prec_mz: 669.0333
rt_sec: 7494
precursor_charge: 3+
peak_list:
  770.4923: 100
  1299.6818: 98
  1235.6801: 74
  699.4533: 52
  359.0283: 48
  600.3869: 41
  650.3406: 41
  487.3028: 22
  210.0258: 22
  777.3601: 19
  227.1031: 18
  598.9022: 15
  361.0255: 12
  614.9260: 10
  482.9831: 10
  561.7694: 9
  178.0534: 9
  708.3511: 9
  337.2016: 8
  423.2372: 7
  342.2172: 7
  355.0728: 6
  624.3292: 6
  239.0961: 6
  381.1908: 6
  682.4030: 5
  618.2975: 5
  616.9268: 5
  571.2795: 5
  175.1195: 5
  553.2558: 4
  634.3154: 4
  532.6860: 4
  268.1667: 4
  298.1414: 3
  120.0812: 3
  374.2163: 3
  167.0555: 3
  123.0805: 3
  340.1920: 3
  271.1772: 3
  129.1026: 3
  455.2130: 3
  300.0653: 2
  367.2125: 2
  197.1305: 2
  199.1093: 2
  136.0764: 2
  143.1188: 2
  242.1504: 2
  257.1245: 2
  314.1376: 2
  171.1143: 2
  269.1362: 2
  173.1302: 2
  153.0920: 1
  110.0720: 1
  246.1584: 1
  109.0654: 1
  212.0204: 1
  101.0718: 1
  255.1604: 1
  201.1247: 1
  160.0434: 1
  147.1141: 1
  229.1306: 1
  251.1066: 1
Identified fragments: 101.0718 is imm. Q | 110.0720 is imm. H | 175.1195 is y1 | 229.1306 is y2-NH3 | 246.1584 is y2 | 314.1376 is int. PDT | 374.2163 is y3 | 487.3028 is y4 | 553.2558 is b11-NH3^2+ | 561.7694 is b11^2+ | 571.2795 is int. PDTLGS | 600.3869 is y5 | 699.4533 is y6 | 770.4923 is y7 | 777.3601 is b8-H2O
Leading candidate: SHPDTLGSVNNLAVLLQAR [0.90]
Formula: C86H145N27O28; Theoretical neutral mass: 2004.0752 Da; Mass error: +1.4 ppm; Matched intensity: 35%; Protein match: Uncharacterized protein (CHLRE_12g495250v5, A0A2K3D212); Location: 627-645; Organism: Chlamydomonas reinhardtii; Measured neutral mass: 2004.078 Da

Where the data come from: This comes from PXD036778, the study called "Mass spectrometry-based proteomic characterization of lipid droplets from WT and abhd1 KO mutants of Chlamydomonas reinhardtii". The sample analysed here came from Chlamydomonas reinhardtii. Sample conditions: material: isolated lipid droplets; treatment: nitrogen starvation; genotype: abhd1-1 knockout. Proteins were subjected to digestion with trypsin. The experiment used Q Exactive HF as its mass spectrometer.